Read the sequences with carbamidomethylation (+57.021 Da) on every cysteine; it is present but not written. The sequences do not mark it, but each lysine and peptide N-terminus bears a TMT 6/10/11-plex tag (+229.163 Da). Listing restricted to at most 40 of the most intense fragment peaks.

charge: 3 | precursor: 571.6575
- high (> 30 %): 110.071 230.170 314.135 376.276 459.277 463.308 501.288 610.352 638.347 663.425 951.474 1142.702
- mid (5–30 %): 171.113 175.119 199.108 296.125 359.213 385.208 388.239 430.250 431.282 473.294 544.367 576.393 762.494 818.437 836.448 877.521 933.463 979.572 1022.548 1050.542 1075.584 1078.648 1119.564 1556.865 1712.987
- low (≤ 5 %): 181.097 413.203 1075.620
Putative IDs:
#1 EAAHPTDVSISK, probability 0.99
Calculated monoisotopic mass: 1711.9510 Da
Matched intensity: 82%
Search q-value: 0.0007
Protein match: Transforming acidic coiled-coil-containing protein 2 (TACC2, O95359)
Residues: 2711-2722
Organism: Homo sapiens
Annotated peaks: {"501.288": "b3", "638.347": "b4", "463.308": "y2", "663.425": "y4", "951.474": "b7", "610.352": "a4", "230.170": "whole tag", "314.135": "int(PTD)", "110.071": "Imm-H", "376.276": "y1", "430.250": "b2", "576.393": "y3", "296.125": "int(PTD-H2O)", "877.521": "y6", "933.463": "b7-H2O", "762.494": "y5", "473.294": "a3", "359.213": "b1", "1119.564": "b9-H2O", "171.113": "int(PT-CO)", "199.108": "int(PT)", "836.448": "b6", "818.437": "b6-H2O", "1050.542": "b8", "1022.548": "a8", "181.097": "int(PT-H2O)", "413.203": "int(PTDV)", "1075.620": "y8"}

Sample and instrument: The analysed material came from Homo sapiens. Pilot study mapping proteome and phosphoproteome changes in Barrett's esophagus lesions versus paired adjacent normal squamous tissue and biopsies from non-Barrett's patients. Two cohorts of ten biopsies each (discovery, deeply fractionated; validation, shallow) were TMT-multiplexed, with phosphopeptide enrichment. Sample conditions: material: esophageal biopsy; multiplexed: Barrett's esophagus, paired adjacent normal and non-Barrett's control biopsies. Proteolysis was carried out with trypsin. The measurements were made on Q Exactive HF-X. Fragments with a clear isotope pattern were recalculated as singly charged ions.